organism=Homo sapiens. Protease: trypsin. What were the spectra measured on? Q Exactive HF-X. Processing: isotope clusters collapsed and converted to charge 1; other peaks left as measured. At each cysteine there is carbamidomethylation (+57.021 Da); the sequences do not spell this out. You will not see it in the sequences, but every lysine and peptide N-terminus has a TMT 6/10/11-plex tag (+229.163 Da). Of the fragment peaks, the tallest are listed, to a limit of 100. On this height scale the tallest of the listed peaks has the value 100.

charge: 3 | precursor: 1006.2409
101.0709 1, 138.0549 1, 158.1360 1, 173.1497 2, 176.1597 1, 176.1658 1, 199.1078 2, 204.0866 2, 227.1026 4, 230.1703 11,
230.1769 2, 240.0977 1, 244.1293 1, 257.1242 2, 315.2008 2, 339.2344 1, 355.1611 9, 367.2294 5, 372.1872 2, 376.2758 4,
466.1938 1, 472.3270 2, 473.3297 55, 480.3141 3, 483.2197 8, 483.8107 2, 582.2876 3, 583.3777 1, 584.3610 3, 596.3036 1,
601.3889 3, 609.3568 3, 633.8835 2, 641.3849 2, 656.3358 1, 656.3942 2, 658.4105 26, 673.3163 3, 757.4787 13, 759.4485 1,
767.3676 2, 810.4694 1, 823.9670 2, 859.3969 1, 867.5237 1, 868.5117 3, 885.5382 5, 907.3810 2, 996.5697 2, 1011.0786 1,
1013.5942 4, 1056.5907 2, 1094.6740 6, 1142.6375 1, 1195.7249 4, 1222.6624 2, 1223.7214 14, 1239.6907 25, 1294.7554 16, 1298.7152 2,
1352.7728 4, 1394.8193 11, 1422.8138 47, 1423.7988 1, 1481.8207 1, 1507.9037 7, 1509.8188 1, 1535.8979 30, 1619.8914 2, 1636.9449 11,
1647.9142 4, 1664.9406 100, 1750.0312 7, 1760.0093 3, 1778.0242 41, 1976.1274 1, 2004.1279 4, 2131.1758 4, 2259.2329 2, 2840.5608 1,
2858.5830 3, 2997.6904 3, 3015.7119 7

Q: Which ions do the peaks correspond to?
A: 376.2758 is y1 +K, 473.3297 is y2 +P, 601.3889 is y3 +Q, 658.4105 is y4 +G, 757.4787 is y5 +V, 885.5382 is y6 +Q, 1013.5942 is y7 +Q, 1142.6375 is y8 +E, 1239.6907 is y9 +P, 1352.7728 is y10 +L, 1481.8207 is y11 +E, 367.2294 is b1 +H, 480.3141 is b2 +L, 609.3568 is b3 +E, 483.8107 is b4(2+) +K, 1094.6740 is b5 +Q, 1223.7214 is b6 +E, 1294.7554 is b7 +A, 1422.8138 is b8 +Q, 1535.8979 is b9 +L, 1664.9406 is b10 +E, 1778.0242 is b11 +L, 2004.1279 is b13 +PE, 583.3777 is y3-18, 584.3610 is y3-17, 641.3849 is y4-17, 868.5117 is y6-17, 996.5697 is y7-17, 1222.6624 is y9-17, 759.4485 is b9-18(2+), 1647.9142 is b10-17, 823.9670 is b10-18(2+), 1760.0093 is b11-18, 339.2344 is a1, 1195.7249 is a6, 1394.8193 is a8, 1507.9037 is a9, 1636.9449 is a10, 1750.0312 is a11, 1976.1274 is a13, 199.1078 is int PE-28, 227.1026 is int PE, 257.1242 is int QQ, 355.1611 is int PEQ, 483.2197 is int PEQQ, 582.2876 is int PEQQV, 101.0709 is Imm-Q, 230.1703 is cleaved tag

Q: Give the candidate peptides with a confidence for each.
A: HLEKQEAQLELPEQQVGQPK [very strong, 99%]

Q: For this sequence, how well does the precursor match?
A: Using the theoretical m/z of 1006.2393, one obtains an error of +1.6 ppm.

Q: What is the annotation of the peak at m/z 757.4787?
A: Peak m/z 757.4787 -> y5: the last 5 residues (VGQPK), charge 1+.

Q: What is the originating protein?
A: Involucrin (IVL, P07476), residues 482 to 501.

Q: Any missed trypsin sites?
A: 1, after K4.